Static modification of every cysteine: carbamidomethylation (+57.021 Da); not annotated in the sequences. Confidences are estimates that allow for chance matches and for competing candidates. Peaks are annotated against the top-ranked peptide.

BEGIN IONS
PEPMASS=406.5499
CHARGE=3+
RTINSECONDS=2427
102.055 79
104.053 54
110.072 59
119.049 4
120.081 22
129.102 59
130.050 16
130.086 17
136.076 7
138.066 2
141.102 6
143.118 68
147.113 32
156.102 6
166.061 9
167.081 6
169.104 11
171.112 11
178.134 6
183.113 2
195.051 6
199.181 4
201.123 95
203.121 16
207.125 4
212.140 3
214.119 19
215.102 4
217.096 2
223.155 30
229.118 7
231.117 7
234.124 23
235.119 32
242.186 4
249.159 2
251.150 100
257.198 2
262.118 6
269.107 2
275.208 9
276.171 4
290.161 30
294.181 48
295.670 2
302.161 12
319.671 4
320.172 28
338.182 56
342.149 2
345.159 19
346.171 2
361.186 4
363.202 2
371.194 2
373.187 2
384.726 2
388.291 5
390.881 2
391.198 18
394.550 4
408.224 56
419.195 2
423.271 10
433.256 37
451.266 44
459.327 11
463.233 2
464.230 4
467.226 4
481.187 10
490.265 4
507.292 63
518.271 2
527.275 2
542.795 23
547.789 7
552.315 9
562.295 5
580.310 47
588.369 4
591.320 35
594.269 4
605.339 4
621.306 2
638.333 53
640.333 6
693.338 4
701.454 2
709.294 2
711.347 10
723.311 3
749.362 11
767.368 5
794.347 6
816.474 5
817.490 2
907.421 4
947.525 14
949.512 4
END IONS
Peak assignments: 102.055 Imm-E; 104.053 Imm-M; 110.072 Imm-H; 120.081 Imm-F; 129.102 y1-H2O+; 130.086 y1-NH3+; 147.113 y1+; 183.113 int(LS-H2O); 201.123 int(LS); 203.121 int(MV-CO); 214.119 int(VN); 223.155 a2+; 231.117 int(MV); 234.124 int(NF-CO); 251.150 b2+; 262.118 int(NF); 276.171 y2-H2O+; 294.181 y2+; 319.671 y5++; 320.172 b3-H2O+; 338.182 b3+; 345.159 int(MVN); 361.186 int(VNF); 391.198 y3-NH3+; 408.224 y3+; 423.271 a4+; 433.256 b4-H2O+; 451.266 b4+; 490.265 y4-NH3+; 507.292 y4+; 552.315 a5+; 562.295 b5-H2O+; 580.310 b5+; 621.306 y5-NH3+; 638.333 y5+; 693.338 b6-H2O+; 711.347 b6+; 749.362 y6-H2O+
Best match: HLSLEMVNFK (prob. 99%)
Monoisotopic mass: 1216.6274 Da
Bond coverage: 8 of 9
Protein: Poly [ADP-ribose] polymerase tankyrase-2 (TNKS2, Q9H2K2)
Organism: Homo sapiens

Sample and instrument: The sample was obtained from Homo sapiens. The proteins underwent trypsin digestion. Fragmentation was done with HCD.